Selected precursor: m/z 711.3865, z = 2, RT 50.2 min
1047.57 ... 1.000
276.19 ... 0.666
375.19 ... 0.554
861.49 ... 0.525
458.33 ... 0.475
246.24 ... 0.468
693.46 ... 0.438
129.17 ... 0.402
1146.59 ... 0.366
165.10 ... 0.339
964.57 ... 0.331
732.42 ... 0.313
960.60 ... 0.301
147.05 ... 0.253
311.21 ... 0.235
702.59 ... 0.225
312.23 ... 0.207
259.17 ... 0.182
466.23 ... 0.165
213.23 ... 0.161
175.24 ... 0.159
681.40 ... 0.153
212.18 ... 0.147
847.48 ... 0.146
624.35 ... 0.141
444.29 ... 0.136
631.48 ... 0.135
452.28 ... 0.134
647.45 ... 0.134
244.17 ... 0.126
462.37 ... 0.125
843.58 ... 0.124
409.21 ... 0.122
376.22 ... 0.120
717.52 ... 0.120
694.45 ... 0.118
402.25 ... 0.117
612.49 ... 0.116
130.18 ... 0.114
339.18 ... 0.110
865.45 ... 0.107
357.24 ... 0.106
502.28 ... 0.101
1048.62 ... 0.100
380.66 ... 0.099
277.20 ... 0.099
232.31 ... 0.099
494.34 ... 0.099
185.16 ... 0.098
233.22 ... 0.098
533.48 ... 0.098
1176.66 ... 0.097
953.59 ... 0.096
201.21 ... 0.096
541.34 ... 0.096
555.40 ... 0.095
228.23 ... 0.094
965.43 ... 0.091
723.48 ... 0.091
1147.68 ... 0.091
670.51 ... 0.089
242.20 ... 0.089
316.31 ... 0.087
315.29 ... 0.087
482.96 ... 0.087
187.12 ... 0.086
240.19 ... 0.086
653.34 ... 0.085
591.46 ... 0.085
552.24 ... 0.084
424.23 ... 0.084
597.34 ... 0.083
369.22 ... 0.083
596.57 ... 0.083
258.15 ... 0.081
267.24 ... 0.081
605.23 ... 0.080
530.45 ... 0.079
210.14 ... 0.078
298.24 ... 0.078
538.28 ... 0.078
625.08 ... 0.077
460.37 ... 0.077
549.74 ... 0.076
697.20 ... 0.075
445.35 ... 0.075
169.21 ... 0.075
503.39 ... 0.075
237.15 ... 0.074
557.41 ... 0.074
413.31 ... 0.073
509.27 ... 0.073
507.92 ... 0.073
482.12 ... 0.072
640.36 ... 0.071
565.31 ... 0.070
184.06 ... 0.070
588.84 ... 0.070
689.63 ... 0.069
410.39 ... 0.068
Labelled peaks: 147.05: y1 | 246.24: y2 | 458.33: y4 | 557.41: y5 | 670.51: y6 | 533.48: y9++ | 242.20: b2 | 357.24: b3 | 494.34: b4 | 865.45: b7 | 964.57: b8 | 1176.66: b10 | 588.84: b10++ | 129.17: y1-H2O | 228.23: y2-H2O | 339.18: b3-H2O | 605.23: b5-H2O | 847.48: b7-H2O | 466.23: a4 | 702.59: precursor-H2O++ | 965.43: b8 isotope
Candidate: LKDHEELVPDVK
Chance of being right: 99%
PTMs: none | Error: +1.6 ppm | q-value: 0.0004 | Protein: Putative SMC domain-containing protein (SPN3US_0186, G5DES9) | Position in protein: 721-732 | Measured neutral mass: 1420.758 Da | Stretches of unproven order: L1-K2, P9-D10

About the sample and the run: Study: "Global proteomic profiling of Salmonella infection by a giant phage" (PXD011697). Source organism: Salmonella phage SPN3US. The sample: material: cells; medium: M9CA medium with glucose. Proteolysis: trypsin. The data come from Orbitrap Fusion Lumos. Fragment m/z values are accurate only to about 0.5.